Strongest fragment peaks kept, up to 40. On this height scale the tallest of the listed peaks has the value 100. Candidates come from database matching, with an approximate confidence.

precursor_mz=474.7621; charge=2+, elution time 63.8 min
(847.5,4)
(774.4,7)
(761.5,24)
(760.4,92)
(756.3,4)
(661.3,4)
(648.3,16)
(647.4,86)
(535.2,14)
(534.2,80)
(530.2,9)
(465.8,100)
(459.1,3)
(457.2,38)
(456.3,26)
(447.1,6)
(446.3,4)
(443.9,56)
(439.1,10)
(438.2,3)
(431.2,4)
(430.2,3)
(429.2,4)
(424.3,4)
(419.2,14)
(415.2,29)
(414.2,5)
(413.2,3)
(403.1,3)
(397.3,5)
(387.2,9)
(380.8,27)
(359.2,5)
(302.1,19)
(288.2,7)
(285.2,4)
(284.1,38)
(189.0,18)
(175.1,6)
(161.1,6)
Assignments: 175.1 (y1), 288.2 (y2), 419.2 (y3), 534.2 (y4), 647.4 (y5), 760.4 (y6), 380.8 (y6^2), 847.5 (y7), 424.3 (y7^2), 189.0 (b2), 302.1 (b3), 415.2 (b4), 530.2 (b5), 661.3 (b6), 774.4 (b7), 284.1 (b3-H2O), 397.3 (b4-H2O), 756.3 (b7-H2O), 161.1 (a2), 387.2 (a4), 465.8 (parent-H2O^2), 535.2 (y4 M+1), 648.3 (y5 M+1), 761.5 (y6 M+1)
Rank 1: TSLLDMIR (almost certain, 99%)
Mods: none
Mass error: -1.4 ppm
Order taken from the database: none

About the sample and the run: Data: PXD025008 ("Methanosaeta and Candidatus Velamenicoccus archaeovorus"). Recorded for this sample: run type: fraction series; organism: Methanosaeta and Candidatus Velamenicoccus archaeovorus (enrichment culture); material: cells; medium: methanogenic medium with limonene as carbon source; fraction: gel slice 02. The proteins had been digested by trypsin. Instrument: LTQ Orbitrap Velos (fragmentation by CID). Low-resolution MS/MS; allow 0.5 m/z on fragment masses.